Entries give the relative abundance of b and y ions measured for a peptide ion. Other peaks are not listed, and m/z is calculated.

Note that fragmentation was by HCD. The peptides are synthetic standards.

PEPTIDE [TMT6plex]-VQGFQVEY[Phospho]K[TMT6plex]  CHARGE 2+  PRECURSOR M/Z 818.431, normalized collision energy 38
329.239 <999> b1
376.276 <420> y1
457.297 <569> b2
514.319 <270> b3
619.305 <290> y2
661.387 <260> b4
748.348 <140> y3
789.446 <370> b5
847.416 <170> y4
888.514 <150> b6
1017.557 <140> b7
1122.543 <40> y6
1179.565 <100> y7
1260.586 <30> b8

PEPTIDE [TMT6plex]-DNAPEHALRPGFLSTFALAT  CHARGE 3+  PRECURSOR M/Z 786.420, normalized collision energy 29
120.066 <50> y1
191.103 <90> y2
304.187 <20> y3
345.197 <70> b1
447.219 <70> b6++
459.240 <10> b2
482.738 <40> b7++
530.277 <40> b3
539.280 <30> b8++
617.331 <140> b9++
694.368 <20> b11++
756.373 <60> b5
767.902 <60> b12++
824.444 <140> b13++
867.960 <150> b14++
918.484 <480> b15++
970.524 <60> y9
992.018 <390> b16++
1007.031 <20> y19++
1027.546 <999> y10
1084.078 <240> b18++
1119.597 <30> b19++

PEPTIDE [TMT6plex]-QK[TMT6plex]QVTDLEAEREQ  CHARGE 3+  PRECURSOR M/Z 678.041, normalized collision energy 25
147.076 <50> y1
276.119 <10> y2
358.247 <90> b2++
422.276 <120> b3++
432.220 <100> y3
471.810 <340> b4++
522.334 <130> b5++
579.848 <999> b6++
632.300 <130> y5
636.390 <160> b7++
700.911 <330> b8++
736.430 <80> b9++
761.342 <50> y6
800.951 <130> b10++
837.947 <50> y12++
874.427 <240> y7
989.453 <30> y8
1090.501 <100> y9

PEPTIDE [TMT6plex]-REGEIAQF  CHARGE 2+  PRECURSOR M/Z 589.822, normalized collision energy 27
166.086 <70> y1
294.145 <90> y2
351.193 <110> b4++
365.182 <40> y3
386.271 <20> b1
407.735 <70> b5++
443.253 <140> b6++
507.283 <999> b7++
515.314 <20> b2
701.378 <50> b4
814.462 <40> b5
885.499 <120> b6
1013.558 <30> b7